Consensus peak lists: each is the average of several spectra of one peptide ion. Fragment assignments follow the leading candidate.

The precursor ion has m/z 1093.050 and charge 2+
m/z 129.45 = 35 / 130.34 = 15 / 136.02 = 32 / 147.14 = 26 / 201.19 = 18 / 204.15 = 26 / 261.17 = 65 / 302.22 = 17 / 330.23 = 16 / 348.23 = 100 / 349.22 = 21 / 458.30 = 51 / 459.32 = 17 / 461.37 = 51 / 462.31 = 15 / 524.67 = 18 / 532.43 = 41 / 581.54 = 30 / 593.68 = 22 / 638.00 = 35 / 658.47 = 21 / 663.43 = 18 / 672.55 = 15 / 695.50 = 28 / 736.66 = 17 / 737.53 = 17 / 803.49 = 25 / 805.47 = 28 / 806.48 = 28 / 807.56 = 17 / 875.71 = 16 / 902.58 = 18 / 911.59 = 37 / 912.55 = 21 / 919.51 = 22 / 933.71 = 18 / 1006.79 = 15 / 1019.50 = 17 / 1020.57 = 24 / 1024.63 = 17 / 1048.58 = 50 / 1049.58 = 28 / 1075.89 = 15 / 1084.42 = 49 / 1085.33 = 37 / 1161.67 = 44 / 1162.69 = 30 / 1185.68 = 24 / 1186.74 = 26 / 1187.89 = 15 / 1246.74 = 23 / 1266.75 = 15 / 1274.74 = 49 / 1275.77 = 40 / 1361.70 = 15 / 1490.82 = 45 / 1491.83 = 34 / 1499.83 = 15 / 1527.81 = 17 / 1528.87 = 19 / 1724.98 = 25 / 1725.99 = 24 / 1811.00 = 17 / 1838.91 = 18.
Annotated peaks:
136.02  immonium Y
147.14  y1
204.15  y2
261.17  y3
330.23  y4-18
348.23  y4
458.30  b3
459.32  b3+i
461.37  y5
462.31  y5+i
532.43  y6
581.54  b9^2
638.00  b10^2
658.47  b5
695.50  y7
805.47  b6
806.48  y8-18
807.56  y8-18+i
902.58  b7-17
911.59  y9
912.55  y9+i
919.51  b7
1020.57  a8
1024.63  y10
1048.58  b8
1049.58  b8+i
1084.42  prec-18^2
1161.67  b9
1162.69  b9+i
1246.74  a10
1266.75  y12
1274.74  b10
1275.77  b10+i
1361.70  b11
1490.82  b12
1491.83  b12+i
1527.81  y14
1528.87  y14+i
1724.98  b14
1725.99  b14+i
Assignment: RWDSLFNELLSEYALSGGK (0.99)
Chemical formula: C99H149N25O31; Calculated mass: 2184.0851 Da; Matched intensity: 73%; Protein's organism: Zea mays

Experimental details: The sample under study is from Zea mays. Peptide fragmentation: HCD. MS2 resolution: low (0.5 m/z tolerance).